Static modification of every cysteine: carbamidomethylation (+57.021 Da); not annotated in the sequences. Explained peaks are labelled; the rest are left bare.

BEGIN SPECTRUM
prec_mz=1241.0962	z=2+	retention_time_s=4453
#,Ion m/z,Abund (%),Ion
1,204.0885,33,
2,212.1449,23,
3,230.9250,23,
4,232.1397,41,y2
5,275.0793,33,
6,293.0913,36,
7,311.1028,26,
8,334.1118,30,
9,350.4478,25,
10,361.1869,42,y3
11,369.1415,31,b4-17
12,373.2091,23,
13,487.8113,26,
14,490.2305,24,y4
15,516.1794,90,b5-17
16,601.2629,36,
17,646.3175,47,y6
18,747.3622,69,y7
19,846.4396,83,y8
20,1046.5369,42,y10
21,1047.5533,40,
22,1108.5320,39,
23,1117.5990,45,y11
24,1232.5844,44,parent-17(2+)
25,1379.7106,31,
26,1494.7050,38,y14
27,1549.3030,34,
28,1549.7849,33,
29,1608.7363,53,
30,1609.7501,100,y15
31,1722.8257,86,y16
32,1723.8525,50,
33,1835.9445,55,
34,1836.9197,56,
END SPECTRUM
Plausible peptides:
* QAADM(ox)ILLDDN(deam)FASIVTGVEEGR	high, 90%
Monoisotopic mass: 2480.1741 Da | Precursor error: +1.5 ppm | Bond coverage: 11 of 22 | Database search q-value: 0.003 | Order not shown by the fragments: Q1-L7, D10-F12, S14-I15, G18-V19, G22-R23

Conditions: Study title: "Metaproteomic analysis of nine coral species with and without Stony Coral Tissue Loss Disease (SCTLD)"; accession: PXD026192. The sample: organism: Diploria labyrinthiformis; material: coral nubbin (tissue with skeleton). The proteins underwent trypsin digestion. Spectra from Orbitrap Fusion Lumos.